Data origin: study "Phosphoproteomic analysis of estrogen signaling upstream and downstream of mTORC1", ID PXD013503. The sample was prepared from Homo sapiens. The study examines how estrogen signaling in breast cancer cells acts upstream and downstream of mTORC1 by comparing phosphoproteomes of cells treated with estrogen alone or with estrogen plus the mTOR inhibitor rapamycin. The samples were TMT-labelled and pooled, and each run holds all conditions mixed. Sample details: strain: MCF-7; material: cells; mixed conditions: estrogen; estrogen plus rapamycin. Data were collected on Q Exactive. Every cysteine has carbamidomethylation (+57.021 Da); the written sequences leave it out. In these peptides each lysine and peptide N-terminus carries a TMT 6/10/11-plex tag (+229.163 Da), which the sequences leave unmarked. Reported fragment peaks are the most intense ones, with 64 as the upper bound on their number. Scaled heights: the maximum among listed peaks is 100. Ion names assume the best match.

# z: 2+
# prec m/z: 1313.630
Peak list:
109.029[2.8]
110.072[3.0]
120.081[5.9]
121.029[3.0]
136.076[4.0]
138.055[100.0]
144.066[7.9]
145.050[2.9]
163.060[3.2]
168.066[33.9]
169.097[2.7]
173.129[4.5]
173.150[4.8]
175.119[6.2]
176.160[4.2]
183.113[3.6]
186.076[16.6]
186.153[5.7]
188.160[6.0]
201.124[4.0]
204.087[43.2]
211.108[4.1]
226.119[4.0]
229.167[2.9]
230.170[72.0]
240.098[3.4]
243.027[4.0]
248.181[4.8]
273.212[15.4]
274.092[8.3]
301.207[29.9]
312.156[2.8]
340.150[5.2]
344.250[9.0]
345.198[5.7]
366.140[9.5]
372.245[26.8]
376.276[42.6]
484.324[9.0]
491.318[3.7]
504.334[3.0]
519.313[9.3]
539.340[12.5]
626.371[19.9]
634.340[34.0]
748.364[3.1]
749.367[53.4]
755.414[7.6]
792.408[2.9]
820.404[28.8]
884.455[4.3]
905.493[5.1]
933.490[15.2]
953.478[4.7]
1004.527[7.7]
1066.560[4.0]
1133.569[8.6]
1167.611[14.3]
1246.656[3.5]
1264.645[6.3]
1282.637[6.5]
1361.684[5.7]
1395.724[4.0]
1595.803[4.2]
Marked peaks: y1 +K = 376.28 | y2 +Y = 539.34 | y3 +S = 626.37 | y4 +E = 755.41 | y5 +E = 884.46 | b1 +A = 301.21 | b2 +A = 372.25 | b3 +F = 519.31 | b4 +D = 634.34 | b5 +D = 749.37 | b6 +A = 820.40 | b7 +I = 933.49 | b8 +A = 1004.53 | b9 +E = 1133.57 | b10 +L = 1246.66 | b11 +D = 1361.68 | y6-98 = 953.48 | y7-98 = 1066.56 | y8-98 = 1167.61 | y9-98 = 1282.64 | y10-98 = 1395.72 | y12-98 = 1595.80 | a1 = 273.21 | a2 = 344.25 | a3 = 491.32 | a6 = 792.41 | a7 = 905.49 | precursor-98^2 = 1264.65 | imm(F) = 120.08 | imm(Y) = 136.08 | whole tag = 230.17
First choice: AAFDDAIAELDTLS[Phospho]EESYK
Probability: 98%
Lower-ranked matches: -
Theoretical neutral mass: 2625.2505 Da | Explained intensity: 59% | Order taken from the database: T12-S14